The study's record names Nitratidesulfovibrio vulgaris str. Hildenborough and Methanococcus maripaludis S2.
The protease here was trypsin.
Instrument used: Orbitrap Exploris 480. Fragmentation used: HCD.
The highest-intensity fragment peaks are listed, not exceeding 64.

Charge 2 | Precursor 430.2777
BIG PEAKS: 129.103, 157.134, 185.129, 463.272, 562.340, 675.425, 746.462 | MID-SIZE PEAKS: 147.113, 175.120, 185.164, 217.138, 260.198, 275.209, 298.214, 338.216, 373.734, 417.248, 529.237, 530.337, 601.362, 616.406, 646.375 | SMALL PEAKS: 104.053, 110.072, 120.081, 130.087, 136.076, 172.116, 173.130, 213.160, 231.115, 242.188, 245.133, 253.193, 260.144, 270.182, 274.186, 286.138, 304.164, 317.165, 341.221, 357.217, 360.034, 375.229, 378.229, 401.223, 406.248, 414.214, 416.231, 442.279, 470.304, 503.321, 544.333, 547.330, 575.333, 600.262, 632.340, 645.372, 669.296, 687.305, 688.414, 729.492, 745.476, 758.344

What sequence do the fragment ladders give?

The uncharged mass of the precursor at m/z 430.2777 (2+) is 858.541 Da.

The y series goes from the C-terminus, and its starting value is water plus a proton (19.018):
y1 147.113: +128.095 = K
y2 275.209: +128.096 = K
y3 406.248: +131.039 = M
y4 463.272: +57.024 = G
y5 562.340: +99.068 = V
y6 675.425: +113.085 = L/I
y7 746.462: +71.037 = A
The gap from the last y ion to the whole peptide (MH+) is 113.09, which corresponds to L/I

Starting from a proton (1.007), the b series reads from the N-terminus:
b2 185.129: +184.122 = a gap that fits A + L/I (order open)
b3 298.214: +113.085 = L/I

Matched to LALVGMKK, 858.536 Da calc. The steps do not tell L from I, so the letters chosen there are not shown by the ladders.

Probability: 0.99
Interpreted peaks: y1 at 147.113; y2 at 275.209; y3 at 406.248; y4 at 463.272; y5 at 562.340; y6 at 675.425; y6(2+) at 338.216; y7 at 746.462; y7(2+) at 373.734; b2 at 185.129; b3 at 298.214; y1-H2O at 129.103; y1-NH3 at 130.087; a2 at 157.134; int. LV-CO at 185.164; int. LV at 213.160; int. MK at 260.144; int. LVG at 270.182; int. GMK at 317.165; int. ALVG at 341.221; int. LVGM at 401.223; int. VGMK at 416.231; imm M at 104.053
Likely interfering peptide: RAGEDASALIER, charge 3, m/z 429.90; its peaks: y1 at 175.120; y2 at 304.164; b4 at 414.214; y3 at 417.248; b5 at 529.237; b7 at 687.305; b8 at 758.344